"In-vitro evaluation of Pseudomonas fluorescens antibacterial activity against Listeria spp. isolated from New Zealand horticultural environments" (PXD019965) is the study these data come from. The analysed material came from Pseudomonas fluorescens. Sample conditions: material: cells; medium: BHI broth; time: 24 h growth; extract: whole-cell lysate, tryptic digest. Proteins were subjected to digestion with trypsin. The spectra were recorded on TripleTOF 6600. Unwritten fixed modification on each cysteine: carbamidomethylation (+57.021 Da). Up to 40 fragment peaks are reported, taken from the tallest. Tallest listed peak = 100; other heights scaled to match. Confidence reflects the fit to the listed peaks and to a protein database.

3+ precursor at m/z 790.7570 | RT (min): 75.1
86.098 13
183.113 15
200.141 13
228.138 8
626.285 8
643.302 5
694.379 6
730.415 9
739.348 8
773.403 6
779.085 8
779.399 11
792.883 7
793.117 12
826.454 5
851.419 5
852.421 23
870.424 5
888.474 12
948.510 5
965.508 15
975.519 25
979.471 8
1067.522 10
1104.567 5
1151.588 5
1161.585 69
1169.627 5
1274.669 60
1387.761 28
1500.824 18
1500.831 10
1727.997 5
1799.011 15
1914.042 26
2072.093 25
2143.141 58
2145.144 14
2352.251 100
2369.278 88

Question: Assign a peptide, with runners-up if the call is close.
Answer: QVAGTDANILILGESGTGKGELAR, probability 0.99

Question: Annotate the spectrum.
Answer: 730.415 -> y7; 888.474 -> y9; 975.519 -> y10; 1104.567 -> y11; 1161.585 -> y12; 1274.669 -> y13; 1387.761 -> y14; 694.379 -> y14^2; 1500.831 -> y15; 1727.997 -> y17; 1799.011 -> y18; 1914.042 -> y19; 2072.093 -> y21; 2143.141 -> y22; 228.138 -> b2; 643.302 -> b7; 870.424 -> b9; 948.510 -> y19-H2O^2; 626.285 -> b7-NH3; 739.348 -> b8-H2O; 852.421 -> b9-H2O; 965.508 -> b10-H2O; 200.141 -> a2; 86.098 -> imm. L/I

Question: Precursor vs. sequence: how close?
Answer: The computed m/z is 790.7590; the error is therefore -2.5 ppm.

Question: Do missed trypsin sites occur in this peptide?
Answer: missed=1; after K19.

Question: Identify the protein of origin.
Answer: Alginate biosynthesis transcriptional regulatory protein AlgB (algB, A0A5E6U4X5), residues 163 to 186 (shared; other genes: 9).

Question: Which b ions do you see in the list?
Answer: b2, b7 and b9.